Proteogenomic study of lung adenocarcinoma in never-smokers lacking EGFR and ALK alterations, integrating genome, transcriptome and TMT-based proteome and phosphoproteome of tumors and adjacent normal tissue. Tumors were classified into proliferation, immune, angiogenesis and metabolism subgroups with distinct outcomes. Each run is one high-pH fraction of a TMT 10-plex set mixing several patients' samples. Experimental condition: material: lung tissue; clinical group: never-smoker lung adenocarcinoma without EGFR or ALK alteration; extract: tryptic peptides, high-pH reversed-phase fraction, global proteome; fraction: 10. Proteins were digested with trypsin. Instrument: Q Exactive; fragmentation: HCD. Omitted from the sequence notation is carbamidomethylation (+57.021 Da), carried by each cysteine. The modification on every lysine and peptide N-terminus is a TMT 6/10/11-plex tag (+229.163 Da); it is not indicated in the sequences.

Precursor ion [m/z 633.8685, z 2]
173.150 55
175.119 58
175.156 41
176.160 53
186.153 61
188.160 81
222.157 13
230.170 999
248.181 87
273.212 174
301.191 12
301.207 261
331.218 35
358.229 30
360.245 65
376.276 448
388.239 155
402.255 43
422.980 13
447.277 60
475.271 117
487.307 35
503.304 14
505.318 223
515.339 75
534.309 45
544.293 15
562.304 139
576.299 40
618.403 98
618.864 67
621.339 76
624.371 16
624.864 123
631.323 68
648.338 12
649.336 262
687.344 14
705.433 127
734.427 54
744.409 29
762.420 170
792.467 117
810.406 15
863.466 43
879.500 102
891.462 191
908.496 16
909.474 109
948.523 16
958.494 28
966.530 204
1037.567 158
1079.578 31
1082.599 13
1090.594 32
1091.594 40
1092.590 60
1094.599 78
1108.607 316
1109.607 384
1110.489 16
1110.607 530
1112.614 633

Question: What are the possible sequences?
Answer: ASSSSLEK, probability 0.99

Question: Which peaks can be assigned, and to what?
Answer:
mz,ion
230.17,whole tag
273.21,a1
301.21,b1
360.25,a2
376.28,y1
388.24,b2
447.28,a3
475.27,b3
487.31,y2-H2O
505.32,y2
534.31,a4
544.29,b4-H2O
562.30,b4
618.40,y3
621.34,a5
624.86,precursor-H2O++
631.32,b5-H2O
649.34,b5
705.43,y4
734.43,a6
744.41,b6-H2O
762.42,b6
792.47,y5
863.47,a7
879.50,y6
891.46,b7
948.52,y7-H2O
966.53,y7

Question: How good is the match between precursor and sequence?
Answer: Since the calculated m/z is 633.8689, the error works out to -0.7 ppm.

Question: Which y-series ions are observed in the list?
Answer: y1, y2, y3, y4, y5, y6 and y7.

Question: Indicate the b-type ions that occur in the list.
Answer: b1, b2, b3, b4, b5, b6 and b7.